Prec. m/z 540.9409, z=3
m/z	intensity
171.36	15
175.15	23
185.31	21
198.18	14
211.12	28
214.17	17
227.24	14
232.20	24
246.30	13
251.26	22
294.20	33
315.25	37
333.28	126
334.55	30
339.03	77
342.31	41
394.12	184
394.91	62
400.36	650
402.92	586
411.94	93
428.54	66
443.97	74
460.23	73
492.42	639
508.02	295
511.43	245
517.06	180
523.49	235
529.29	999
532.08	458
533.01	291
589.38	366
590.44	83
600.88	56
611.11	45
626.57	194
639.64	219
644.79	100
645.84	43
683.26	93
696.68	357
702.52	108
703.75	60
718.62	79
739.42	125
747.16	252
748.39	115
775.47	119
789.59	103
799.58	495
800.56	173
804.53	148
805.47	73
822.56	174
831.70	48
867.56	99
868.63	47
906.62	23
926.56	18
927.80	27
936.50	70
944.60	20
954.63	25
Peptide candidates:
1. AGTNGVH[+57.0215]GAPLGEVER, 50%
2. [+57.0215]-AGTNGVHGAPLGEVER, 5%
The fragments leave the site open.
Neutral mass: 1619.801 Da
Fragment annotation for the leading candidate:
175.15 → y1+
400.36 → y7++
402.92 → b9-H2O++
411.94 → b9++
460.23 → b10++
508.02 → b11-H2O++
517.06 → b11++
532.08 → y4+
589.38 → y5+
590.44 → y5+ isotope
611.11 → y11++
639.64 → y12++
696.68 → y13++
702.52 → y6+
747.16 → y14++
775.47 → y15++
799.58 → y7+
800.56 → y7+ isotope
804.53 → b9-H2O+
822.56 → b9+

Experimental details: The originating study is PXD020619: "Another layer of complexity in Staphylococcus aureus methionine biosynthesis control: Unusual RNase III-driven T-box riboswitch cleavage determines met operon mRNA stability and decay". In terms of species, the sample is from Staphylococcus aureus subsp. aureus str. Newman. The sample: strain: Newman; material: cells; medium: chemically defined medium without methionine; treatment: methionine addition after methionine deprivation; dose: 10 mM methionine. For digestion, trypsin was used. MS2 resolution: low (0.5 m/z tolerance).